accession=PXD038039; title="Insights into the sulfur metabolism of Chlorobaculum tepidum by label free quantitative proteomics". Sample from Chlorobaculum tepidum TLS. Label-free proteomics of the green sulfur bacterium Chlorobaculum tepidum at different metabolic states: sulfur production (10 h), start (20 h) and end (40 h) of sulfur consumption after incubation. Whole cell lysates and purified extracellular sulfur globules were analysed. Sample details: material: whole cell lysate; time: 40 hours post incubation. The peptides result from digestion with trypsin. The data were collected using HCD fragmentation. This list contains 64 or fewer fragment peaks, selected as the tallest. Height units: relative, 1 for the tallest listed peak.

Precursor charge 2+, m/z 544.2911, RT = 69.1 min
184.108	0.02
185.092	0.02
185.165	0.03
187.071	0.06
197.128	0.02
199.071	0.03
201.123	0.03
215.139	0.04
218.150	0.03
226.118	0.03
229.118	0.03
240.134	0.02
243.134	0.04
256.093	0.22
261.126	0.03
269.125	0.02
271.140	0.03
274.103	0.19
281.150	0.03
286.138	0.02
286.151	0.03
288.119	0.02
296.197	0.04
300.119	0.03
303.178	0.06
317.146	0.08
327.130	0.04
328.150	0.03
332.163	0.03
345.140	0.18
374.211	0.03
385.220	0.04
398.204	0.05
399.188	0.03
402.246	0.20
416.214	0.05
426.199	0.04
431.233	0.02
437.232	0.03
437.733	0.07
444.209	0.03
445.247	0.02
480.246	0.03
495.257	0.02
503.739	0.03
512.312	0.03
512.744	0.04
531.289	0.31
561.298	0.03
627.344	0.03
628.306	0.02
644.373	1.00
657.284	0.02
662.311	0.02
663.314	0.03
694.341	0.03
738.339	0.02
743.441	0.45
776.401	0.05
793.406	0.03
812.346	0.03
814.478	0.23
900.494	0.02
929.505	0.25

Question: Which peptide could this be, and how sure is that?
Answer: GTDAVLEVQR
Confidence in the match: almost certain

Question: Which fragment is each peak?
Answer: 187.071 [int(DA)]; 201.123 [int(EV-CO)]; 215.139 [int(LE-CO)]; 229.118 [int(EV)]; 243.134 [int(LE)]; 256.093 [b3-H2O]; 274.103 [b3]; 286.138 [int(DAV)]; 286.151 [y2-NH3]; 288.119 [int(TDA)]; 303.178 [y2]; 317.146 [a4]; 327.130 [b4-H2O]; 345.140 [b4]; 385.220 [y3-NH3]; 402.246 [y3]; 416.214 [a5]; 426.199 [b5-H2O]; 444.209 [b5]; 531.289 [y4]; 627.344 [y5-NH3]; 644.373 [y5]; 743.441 [y6]; 814.478 [y7]; 929.505 [y8]

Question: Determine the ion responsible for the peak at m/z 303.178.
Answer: The peak at m/z 303.178 is the ion y2, which here means the last 2 residues (QR), charge 1+.

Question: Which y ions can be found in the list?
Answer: y2, y3, y4, y5, y6, y7 and y8.

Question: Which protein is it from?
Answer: Transcriptional regulator (CT1002, Q8KDP3), residues 93 to 102.

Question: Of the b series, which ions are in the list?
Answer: b3, b4 and b5.